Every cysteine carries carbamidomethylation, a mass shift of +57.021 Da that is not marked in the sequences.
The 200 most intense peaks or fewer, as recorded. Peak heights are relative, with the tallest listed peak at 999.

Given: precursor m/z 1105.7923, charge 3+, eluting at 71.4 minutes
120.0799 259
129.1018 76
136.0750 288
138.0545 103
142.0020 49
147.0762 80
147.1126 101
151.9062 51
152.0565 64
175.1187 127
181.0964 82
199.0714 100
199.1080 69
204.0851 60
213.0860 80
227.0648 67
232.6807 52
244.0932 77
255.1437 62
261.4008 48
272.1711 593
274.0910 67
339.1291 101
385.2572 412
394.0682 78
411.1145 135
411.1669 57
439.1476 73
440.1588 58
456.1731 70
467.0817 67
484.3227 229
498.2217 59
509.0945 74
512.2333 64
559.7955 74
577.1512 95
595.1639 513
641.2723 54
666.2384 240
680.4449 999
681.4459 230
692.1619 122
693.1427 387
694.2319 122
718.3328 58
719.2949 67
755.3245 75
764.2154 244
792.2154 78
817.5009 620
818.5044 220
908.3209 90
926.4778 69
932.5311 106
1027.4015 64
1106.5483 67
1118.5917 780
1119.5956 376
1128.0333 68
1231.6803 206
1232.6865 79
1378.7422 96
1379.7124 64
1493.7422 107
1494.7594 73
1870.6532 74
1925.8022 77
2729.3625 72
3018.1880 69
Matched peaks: [(175.12, "y1"), (272.17, "y2"), (385.26, "y3"), (484.32, "y4"), (680.44, "y6"), (817.50, "y7"), (932.53, "y8"), (1118.59, "y10"), (559.80, "y10 2+"), (1231.68, "y11"), (1378.74, "y12"), (244.09, "b2"), (255.14, "y2-NH3"), (227.06, "b2-NH3"), (394.07, "b3-NH3"), (509.09, "b4-NH3"), (120.08, "immonium F"), (681.45, "y6 iso1"), (818.50, "y7 iso1"), (1119.60, "y10 iso1"), (1232.69, "y11 iso1")]
Sequence: QDS[+79.9663]DS[+79.9663]DVVDVEDTEQDFIGEDHPVVIPR [75%]; QDS[+79.9663]DSDVVDVEDT[+79.9663]EQDFIGEDHPVVIPR [10%]
Protein: Calmodulin-regulated spectrin-associated protein 1 (Camsap1, A2AHC3); Position in protein: 732-759

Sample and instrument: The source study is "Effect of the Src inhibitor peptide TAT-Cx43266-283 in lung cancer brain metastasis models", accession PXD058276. The sample analysed here came from Mus musculus. Recorded for this sample: extract: phosphopeptides (titanium dioxide enrichment). Enzyme used for proteolysis: trypsin. The peptides were measured on Q Exactive.